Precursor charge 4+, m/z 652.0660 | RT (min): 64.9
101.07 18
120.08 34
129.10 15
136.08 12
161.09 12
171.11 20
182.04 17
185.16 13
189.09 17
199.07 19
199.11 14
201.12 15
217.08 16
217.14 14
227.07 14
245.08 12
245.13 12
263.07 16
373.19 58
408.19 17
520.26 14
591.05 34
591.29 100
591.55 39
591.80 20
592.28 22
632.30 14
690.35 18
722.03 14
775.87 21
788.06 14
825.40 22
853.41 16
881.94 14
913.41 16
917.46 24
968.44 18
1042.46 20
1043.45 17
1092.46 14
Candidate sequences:
* EDPTTDIAIVGHTDKVGTYEANMK | 90%
Mods: none
Elemental formula: C111H177N29O41S
Calculated mass: 2604.2377 Da
Intensity explained: 24%
Cleavages seen: 6 of 23
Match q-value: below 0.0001
Observed mass: 2604.235 Da
Order not shown by the fragments: E1-D2, P3-I7, G11-V16, G17-K24
Ion assignments:
- 913.41: y8
- 775.87: y14++
- 825.40: y15++
- 881.94: y16++
- 917.46: y17++
- 591.05: y22++++
- 245.08: b2
- 129.10: y1-H2O
- 227.07: b2-H2O
- 217.08: a2
- 136.08: immonium Y

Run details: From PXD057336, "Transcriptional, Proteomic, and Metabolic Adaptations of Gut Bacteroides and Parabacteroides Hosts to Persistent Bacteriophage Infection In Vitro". The proteins underwent trypsin digestion. Fragment spectra were generated by HCD and measured on Orbitrap Exploris 480.